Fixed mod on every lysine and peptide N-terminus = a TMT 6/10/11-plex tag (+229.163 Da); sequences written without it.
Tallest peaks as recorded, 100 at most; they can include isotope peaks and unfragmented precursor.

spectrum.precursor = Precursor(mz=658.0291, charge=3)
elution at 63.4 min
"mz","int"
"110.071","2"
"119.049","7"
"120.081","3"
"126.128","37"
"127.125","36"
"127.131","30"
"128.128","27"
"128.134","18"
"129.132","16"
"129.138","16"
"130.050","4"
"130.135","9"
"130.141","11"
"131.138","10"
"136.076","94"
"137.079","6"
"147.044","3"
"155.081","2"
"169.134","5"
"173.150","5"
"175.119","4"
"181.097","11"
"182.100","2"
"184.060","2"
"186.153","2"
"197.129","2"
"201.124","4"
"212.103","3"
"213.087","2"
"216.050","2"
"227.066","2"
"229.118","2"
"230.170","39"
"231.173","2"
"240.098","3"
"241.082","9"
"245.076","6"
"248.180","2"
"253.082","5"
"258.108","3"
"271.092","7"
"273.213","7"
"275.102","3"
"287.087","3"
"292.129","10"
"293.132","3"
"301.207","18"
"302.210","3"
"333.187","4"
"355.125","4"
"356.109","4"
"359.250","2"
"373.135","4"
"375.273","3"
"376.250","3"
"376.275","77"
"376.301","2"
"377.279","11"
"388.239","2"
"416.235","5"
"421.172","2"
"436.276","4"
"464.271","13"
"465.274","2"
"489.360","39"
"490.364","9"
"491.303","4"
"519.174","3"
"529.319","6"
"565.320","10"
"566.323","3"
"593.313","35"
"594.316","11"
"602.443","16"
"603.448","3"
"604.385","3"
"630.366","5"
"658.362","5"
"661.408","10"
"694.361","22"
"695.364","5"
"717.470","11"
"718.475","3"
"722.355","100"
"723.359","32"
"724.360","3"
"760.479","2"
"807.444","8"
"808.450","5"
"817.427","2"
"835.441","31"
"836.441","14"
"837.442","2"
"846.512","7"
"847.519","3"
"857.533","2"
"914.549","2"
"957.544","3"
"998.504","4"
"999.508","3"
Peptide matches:
* AYEEIYQEDLIK (very strong)
Modifications: only the fixed ones
Precursor error: +2.4 ppm
Precursor neutral mass: 1971.065 Da
Interpreted peaks: 126.128 = reporter | 127.125 = reporter | 127.131 = reporter | 128.128 = reporter | 128.134 = reporter | 129.132 = reporter | 129.138 = reporter | 130.135 = reporter | 130.141 = reporter | 131.138 = reporter | 136.076 = immonium Y | 137.079 = immonium Y 13C | 201.124 = internal DL-CO | 227.066 = internal ED-H2O | 229.118 = internal DL | 230.170 = cleaved tag | 231.173 = cleaved tag 13C | 240.098 = internal QE-H2O | 245.076 = internal ED | 258.108 = internal QE | 273.213 = a1+ | 292.129 = internal YQ | 293.132 = internal YQ 13C | 301.207 = b1+ | 302.210 = b1+ 13C | 355.125 = internal QED-H2O | 359.250 = y1-NH3+ | 373.135 = internal QED | 376.275 = y1+ | 377.279 = y1+ 13C | 421.172 = internal YQE | 436.276 = a2+ | 464.271 = b2+ | 465.274 = b2+ 13C | 489.360 = y2+ | 490.364 = y2+ 13C | 565.320 = a3+ | 566.323 = a3+ 13C | 593.313 = b3+ | 594.316 = b3+ 13C | 602.443 = y3+ | 603.448 = y3+ 13C | 694.361 = a4+ | 695.364 = a4+ 13C | 717.470 = y4+ | 718.475 = y4+ 13C | 722.355 = b4+ | 723.359 = b4+ 13C | 724.360 = b4+ 13C2 | 807.444 = a5+ | 808.450 = a5+ 13C | 817.427 = b5-H2O+ | 835.441 = b5+ | 836.441 = b5+ 13C | 837.442 = b5+ 13C2 | 846.512 = y5+ | 847.519 = y5+ 13C | 957.544 = y6-NH3+ | 998.504 = b6+ | 999.508 = b6+ 13C

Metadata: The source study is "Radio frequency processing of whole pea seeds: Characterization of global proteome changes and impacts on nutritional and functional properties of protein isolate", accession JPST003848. In terms of species, the sample is from Lathyrus oleraceus subsp. oleraceus. Experimental condition: material: seed protein isolate. Proteins were cut into peptides with trypsin. MS2 spectra: HCD, acquired on Q Exactive.